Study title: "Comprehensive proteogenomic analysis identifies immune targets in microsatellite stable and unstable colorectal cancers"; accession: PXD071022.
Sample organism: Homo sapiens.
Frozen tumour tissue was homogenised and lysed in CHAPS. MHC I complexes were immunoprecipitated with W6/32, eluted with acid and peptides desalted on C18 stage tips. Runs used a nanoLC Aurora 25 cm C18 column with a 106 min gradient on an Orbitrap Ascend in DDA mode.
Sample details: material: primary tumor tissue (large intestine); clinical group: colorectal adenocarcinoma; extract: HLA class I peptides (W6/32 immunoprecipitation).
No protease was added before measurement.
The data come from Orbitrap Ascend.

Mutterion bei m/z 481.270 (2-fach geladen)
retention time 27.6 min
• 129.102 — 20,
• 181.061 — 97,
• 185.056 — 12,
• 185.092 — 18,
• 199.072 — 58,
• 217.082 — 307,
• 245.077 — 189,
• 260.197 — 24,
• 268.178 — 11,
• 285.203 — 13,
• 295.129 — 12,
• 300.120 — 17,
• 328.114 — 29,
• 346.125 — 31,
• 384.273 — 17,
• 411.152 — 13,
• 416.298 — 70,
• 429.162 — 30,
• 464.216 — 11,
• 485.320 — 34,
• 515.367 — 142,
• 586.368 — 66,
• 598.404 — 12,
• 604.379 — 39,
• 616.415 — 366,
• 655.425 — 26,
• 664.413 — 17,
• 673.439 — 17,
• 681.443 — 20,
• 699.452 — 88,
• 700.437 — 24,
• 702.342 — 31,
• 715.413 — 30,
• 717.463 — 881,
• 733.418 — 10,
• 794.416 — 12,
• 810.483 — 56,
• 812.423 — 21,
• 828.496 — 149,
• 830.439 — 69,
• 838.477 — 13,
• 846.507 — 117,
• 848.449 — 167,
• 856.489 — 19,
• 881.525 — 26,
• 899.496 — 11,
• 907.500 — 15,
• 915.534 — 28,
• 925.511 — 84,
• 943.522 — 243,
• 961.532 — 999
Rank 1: DETTVRKL
Estimated probability: 0.99
PTMs: none; Share of listed intensity explained: 76%; Bond coverage: 7 of 7; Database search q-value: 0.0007; Protein match: Protein ENL (MLLT1, Q03111); Location: 543-550; Species: Homo sapiens
Peak annotations:
mz,ion
217.082,a2
245.077,b2
260.197,y2
285.203,RK internal
328.114,b3-H2O
346.125,b3
384.273,VRK internal
416.298,y3
429.162,b4-H2O
485.320,TVRK internal
515.367,y4
598.404,y5-H2O
616.415,y5
699.452,y6-H2O
700.437,y6-NH3
702.342,b6
717.463,y6
812.423,b7-H2O
828.496,y7-H2O
830.439,b7
846.507,y7
961.532,precursor